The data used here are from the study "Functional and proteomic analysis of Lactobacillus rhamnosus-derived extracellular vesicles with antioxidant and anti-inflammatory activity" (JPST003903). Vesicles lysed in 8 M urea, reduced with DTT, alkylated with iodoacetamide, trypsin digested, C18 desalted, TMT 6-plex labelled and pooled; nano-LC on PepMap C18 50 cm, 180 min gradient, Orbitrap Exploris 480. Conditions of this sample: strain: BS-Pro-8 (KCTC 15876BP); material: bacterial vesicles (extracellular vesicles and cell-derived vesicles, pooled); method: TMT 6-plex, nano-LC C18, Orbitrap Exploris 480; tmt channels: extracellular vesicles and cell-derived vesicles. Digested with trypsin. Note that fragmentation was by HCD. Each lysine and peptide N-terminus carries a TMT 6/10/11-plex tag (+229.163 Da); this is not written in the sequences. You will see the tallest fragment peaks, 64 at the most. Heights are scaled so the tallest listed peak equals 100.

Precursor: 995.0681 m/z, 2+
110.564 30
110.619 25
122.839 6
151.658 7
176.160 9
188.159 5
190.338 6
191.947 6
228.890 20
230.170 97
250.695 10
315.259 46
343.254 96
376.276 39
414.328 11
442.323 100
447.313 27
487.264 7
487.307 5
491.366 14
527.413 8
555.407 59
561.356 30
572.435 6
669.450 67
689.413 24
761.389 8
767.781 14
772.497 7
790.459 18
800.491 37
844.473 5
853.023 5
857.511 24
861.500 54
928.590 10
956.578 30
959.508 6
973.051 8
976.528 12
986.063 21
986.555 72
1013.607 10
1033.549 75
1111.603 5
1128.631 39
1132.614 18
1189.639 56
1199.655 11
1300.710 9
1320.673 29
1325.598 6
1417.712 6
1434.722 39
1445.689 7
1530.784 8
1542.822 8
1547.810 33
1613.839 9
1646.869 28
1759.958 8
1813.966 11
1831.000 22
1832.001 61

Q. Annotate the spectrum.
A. 376.276 [y_1]; 447.313 [y_2]; 561.356 [y_3]; 689.413 [y_4]; 790.459 [y_5]; 861.500 [y_6]; 976.528 [y_7]; 1033.549 [y_8]; 1132.614 [y_9]; 1189.639 [y_10]; 1320.673 [y_11]; 1434.722 [y_12]; 1547.810 [y_13]; 1646.869 [y_14]; 343.254 [b_1]; 442.323 [b_2]; 555.407 [b_3]; 669.450 [b_4]; 800.491 [b_5]; 857.511 [b_6]; 956.578 [b_7]; 1013.607 [b_8]; 1128.631 [b_9]; 1199.655 [b_10]; 1300.710 [b_11]; 1542.822 [b_13]; 1613.839 [b_14]; 844.473 [y_6-NH3]; 959.508 [y_7-NH3]; 1530.784 [y_13-NH3]; 1111.603 [b_9-NH3]; 315.259 [a_1]; 414.328 [a_2]; 527.413 [a_3]; 772.497 [a_5]; 928.590 [a_7]; 986.063 [precursor-H2O++]; 986.555 [precursor-NH3++]; 230.170 [whole tag]

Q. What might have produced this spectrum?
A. IVLNMGVGDATQNAK
How sure: high, 99%
Also possible: n/a

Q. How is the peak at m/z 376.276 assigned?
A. The signal at m/z 376.276 is annotated y_1: the last residue (K), charge 1+.